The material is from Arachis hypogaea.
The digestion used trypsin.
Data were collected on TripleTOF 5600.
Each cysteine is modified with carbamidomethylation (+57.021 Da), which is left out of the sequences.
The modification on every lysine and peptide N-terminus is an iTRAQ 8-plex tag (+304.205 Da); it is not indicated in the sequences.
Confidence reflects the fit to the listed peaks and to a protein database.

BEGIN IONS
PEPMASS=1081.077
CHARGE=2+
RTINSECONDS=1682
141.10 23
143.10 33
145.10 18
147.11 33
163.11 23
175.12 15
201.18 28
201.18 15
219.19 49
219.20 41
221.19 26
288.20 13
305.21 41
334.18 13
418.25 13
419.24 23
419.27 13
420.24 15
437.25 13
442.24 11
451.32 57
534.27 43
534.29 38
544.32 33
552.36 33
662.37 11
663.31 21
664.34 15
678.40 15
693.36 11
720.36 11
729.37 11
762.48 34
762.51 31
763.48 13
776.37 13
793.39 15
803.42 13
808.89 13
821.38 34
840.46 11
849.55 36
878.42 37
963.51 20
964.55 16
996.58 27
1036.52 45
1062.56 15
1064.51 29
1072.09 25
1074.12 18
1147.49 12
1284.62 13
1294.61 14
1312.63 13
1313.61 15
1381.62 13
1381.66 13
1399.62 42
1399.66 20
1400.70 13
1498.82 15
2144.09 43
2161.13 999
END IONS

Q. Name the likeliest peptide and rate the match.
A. NDEGTGWTFSPLTK - 0.98

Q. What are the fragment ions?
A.
451.32,y(1)
552.36,y(2)
762.51,y(4)
849.55,y(5)
996.58,y(6)
1498.82,y(11)
534.29,b(2)
663.31,b(3)
720.36,b(4)
821.38,b(5)
878.42,b(6)
1064.51,b(7)
1312.63,b(9)
1399.66,b(10)
662.37,y(9)-NH3^2
1294.61,b(9)-H2O
1381.62,b(10)-H2O
1036.52,a(7)
1072.09,parent-H2O^2

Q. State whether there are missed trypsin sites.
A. No.

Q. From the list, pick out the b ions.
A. b2, b3, b4, b5, b6, b7, b9 and b10.

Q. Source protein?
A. Starch synthase, chloroplastic/amyloplastic (Ahy_A07g034113, A0A445CAY5), residues 577 to 590.

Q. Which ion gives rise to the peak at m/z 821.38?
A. m/z 821.38, ion b(5), the first 5 residues (NDEGT), charge 1+.